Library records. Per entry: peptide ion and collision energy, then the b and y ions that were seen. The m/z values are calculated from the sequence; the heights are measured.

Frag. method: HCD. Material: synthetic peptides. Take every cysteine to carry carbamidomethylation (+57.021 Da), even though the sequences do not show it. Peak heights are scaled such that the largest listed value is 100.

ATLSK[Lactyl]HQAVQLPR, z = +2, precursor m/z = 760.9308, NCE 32
173.092: 5 b2
175.119: 100 y1
272.172: 45 y2
385.256: 7 y3
474.772: 7 y8++
513.314: 12 y4
574.830: 6 y9++
612.383: 8 y5
618.346: 10 y10++
674.888: 5 y11++
683.420: 33 y6
710.383: 11 b6
725.412: 3 y12++
811.478: 50 y7
838.442: 5 b7
909.479: 3 b8
948.537: 31 y8
1136.606: 1 b10
1148.653: 10 y9
1235.686: 17 y10
1249.690: 1 b11

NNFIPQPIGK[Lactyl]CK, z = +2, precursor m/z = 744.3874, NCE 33
147.113: 11 y1
229.093: 80 b2
376.162: 100 b3
489.246: 3 b4
564.281: 4 y4
981.515: 3 b9
999.529: 2 y8

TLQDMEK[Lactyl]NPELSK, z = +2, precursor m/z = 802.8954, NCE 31
147.113: 100 y1
215.139: 84 b2
234.145: 63 y2
343.198: 14 b3
347.229: 19 y3
458.225: 32 b4
573.324: 83 y5
574.287: 28 y9++
687.367: 55 y6
695.830: 19 y11++
718.308: 8 b6
887.483: 36 y7
918.424: 14 b7
1016.526: 23 y8
1147.566: 11 y9
1258.562: 6 b10
1390.652: 17 y11

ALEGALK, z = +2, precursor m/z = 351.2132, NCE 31
147.113: 100 y1
185.128: 53 b2
259.153: 10 y5++
260.197: 4 y2
314.171: 26 b3
331.234: 1 y3
371.193: 3 b4
388.255: 1 y4
442.230: 27 b5
517.298: 5 y5
555.314: 2 b6
630.382: 1 y6

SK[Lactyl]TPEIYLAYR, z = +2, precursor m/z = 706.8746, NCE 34
175.119: 9 y1
288.155: 33 b2
338.182: 3 y2
389.203: 34 b3
409.219: 6 y3
512.777: 5 y8++
522.303: 6 y4
563.301: 1 y9++
615.298: 1 b5
619.819: 1 b10++
685.367: 16 y5
798.451: 21 y6
927.493: 10 y7
1024.546: 100 y8
1125.594: 38 y9

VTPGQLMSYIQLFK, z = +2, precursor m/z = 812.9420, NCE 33
147.113: 46 y1
201.123: 47 b2
294.181: 66 y2
407.265: 24 y3
535.324: 32 y4
648.408: 24 y5
712.884: 37 y12++
811.471: 33 y6
898.503: 81 y7
1029.544: 100 y8
1142.628: 54 y9
1327.708: 22 y11
1424.761: 31 y12

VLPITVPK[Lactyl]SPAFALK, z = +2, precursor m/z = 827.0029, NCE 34
147.113: 9 y1
213.160: 7 b2
260.197: 3 y2
310.213: 6 b3
331.234: 3 y3
478.302: 3 y4
515.800: 18 y9++
646.392: 15 y6
733.424: 10 y7
1030.593: 100 y9
1129.662: 12 y10
1230.709: 18 y11

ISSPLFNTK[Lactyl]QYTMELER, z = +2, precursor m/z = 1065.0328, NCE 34
175.119: 43 y1
201.123: 7 b2
288.155: 4 b3
304.162: 14 y2
385.208: 13 b4
417.246: 25 y3
498.292: 6 b5
546.288: 11 y4
677.329: 17 y5
778.376: 35 y6
913.456: 10 b15++
921.459: 6 y14++
941.440: 56 y7
1069.498: 67 y8
1269.614: 51 y9
1370.662: 60 y10
1484.705: 100 y11
1631.773: 69 y12
1744.857: 8 y13
1841.910: 14 y14

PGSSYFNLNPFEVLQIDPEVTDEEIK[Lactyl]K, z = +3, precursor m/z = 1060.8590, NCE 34
147.113: 13 y1
155.081: 3 b2
242.114: 10 b3
329.146: 4 b4
347.229: 37 y2
460.313: 13 y3
492.209: 10 b5
589.356: 12 y4
630.322: 18 y10++
639.277: 13 b6
718.398: 19 y5
753.320: 14 b7
833.425: 14 y6
866.404: 33 b8
934.473: 40 y7
980.447: 78 b9
1033.541: 24 y8
1162.584: 9 y9
1224.568: 9 b11
1259.637: 100 y10
1353.611: 43 b12
1374.663: 50 y11
1452.679: 21 b13
1487.748: 22 y12
1565.763: 4 b14
1615.806: 4 y13
1693.822: 3 b15

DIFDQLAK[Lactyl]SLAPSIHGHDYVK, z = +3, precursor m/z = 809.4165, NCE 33
147.113: 77 y1
229.118: 76 b2
246.181: 10 y2
376.187: 16 b3
409.245: 24 y3
428.209: 25 y7++
491.214: 12 b4
576.793: 28 y10++
612.312: 21 y11++
712.370: 13 y13++
718.352: 19 y6
732.356: 15 b6
855.411: 28 y7
1055.527: 13 y9
1152.580: 100 y10
1423.733: 15 y13

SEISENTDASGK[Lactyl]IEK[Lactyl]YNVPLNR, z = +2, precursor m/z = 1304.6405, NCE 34
175.119: 11 y1
217.082: 15 b2
289.162: 4 y2
330.166: 6 b3
402.246: 3 y3
417.198: 2 b4
499.299: 100 y4
546.241: 1 b5
598.367: 11 y5
660.284: 2 b6
712.410: 18 y6
761.331: 2 b7
875.473: 20 y7
876.358: 1 b8
947.395: 1 b9
1075.589: 15 y8
1091.449: 1 b11
1204.632: 21 y9
1317.716: 15 y10
1404.649: 1 b13
1517.832: 4 y11
1574.854: 13 y12
1661.886: 12 y13
1732.923: 7 y14
1847.950: 4 y15
1948.997: 2 y16

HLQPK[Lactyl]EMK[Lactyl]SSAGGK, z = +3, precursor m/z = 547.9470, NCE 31
131.081: 1 y3++
147.113: 17 y1
204.134: 9 y2
251.150: 35 b2
253.632: 1 y6++
261.156: 40 y3
332.193: 10 y4
338.692: 8 b5++
353.690: 4 y7++
379.209: 51 b3
403.214: 8 b6++
419.225: 37 y5
468.734: 2 b7++
476.262: 4 b4
506.257: 100 y6
568.792: 1 b8++
612.308: 3 b9++
632.316: 13 y11++
676.378: 24 b5
691.343: 2 b11++
706.373: 57 y7
748.364: 1 b13++
805.420: 29 b6
837.413: 54 y8
936.461: 18 b7
966.456: 38 y9
1166.572: 1 y10

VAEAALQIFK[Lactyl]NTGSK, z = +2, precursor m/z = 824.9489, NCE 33
147.113: 44 y1
171.113: 81 b2
291.166: 16 y3
300.155: 43 b3
371.193: 39 b4
392.214: 35 y4
442.230: 35 b5
506.257: 54 y5
683.372: 11 b7
706.373: 50 y6
853.441: 100 y7
966.525: 91 y8
1094.584: 78 y9
1207.668: 68 y10
1278.705: 27 y11
1349.742: 14 y12
1478.785: 8 y13